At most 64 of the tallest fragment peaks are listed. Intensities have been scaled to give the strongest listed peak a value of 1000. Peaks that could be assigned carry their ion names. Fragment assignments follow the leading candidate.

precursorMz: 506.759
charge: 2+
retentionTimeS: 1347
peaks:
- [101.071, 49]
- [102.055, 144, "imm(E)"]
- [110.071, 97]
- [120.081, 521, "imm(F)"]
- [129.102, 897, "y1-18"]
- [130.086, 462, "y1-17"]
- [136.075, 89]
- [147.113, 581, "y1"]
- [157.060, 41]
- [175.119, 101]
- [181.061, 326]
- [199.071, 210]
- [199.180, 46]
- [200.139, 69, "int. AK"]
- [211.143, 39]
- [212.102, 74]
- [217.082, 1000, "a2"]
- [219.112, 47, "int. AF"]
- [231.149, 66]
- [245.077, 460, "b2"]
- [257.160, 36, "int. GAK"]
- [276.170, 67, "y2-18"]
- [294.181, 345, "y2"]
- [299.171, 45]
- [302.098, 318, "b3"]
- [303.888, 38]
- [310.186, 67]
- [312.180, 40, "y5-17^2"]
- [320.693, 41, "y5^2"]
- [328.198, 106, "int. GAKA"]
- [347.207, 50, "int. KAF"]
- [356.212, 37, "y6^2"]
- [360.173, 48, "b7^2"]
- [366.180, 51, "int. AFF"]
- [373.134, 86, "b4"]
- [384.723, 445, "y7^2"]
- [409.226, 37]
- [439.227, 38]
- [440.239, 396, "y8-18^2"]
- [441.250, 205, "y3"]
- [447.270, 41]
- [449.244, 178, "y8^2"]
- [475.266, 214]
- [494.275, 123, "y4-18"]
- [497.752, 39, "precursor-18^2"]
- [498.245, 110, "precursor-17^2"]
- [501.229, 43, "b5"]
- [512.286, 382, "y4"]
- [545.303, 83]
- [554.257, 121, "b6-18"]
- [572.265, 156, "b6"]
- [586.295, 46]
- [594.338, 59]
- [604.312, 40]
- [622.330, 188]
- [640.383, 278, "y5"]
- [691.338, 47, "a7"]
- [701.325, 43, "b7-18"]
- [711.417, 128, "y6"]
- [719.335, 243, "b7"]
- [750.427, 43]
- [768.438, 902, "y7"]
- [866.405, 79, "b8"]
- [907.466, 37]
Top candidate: DEGAKAFFK
Posterior probability: 0.99
Calculated monoisotopic mass: 1011.5025 Da | Cleavages seen: 8 of 8 | Protein's organism: Homo sapiens | Precursor neutral mass: 1011.503 Da

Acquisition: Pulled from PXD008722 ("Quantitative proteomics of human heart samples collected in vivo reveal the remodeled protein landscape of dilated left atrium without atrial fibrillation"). Material from Homo sapiens was analysed. Deep label-free proteomics of cardiac biopsies taken during mitral valve surgery from patients with mitral valve regurgitation and dilated left atrium but no atrial fibrillation, comparing right atrium, left atrium and left ventricle. These runs cover only right atrial biopsies from three individuals, each pre-fractionated into 12 high-pH fractions. Recorded for this sample: material: right atrium biopsy; clinical group: mitral valve regurgitation; fraction: 5. Peptides were generated by digestion with trypsin. Which instrument and fragmentation? Q Exactive and HCD.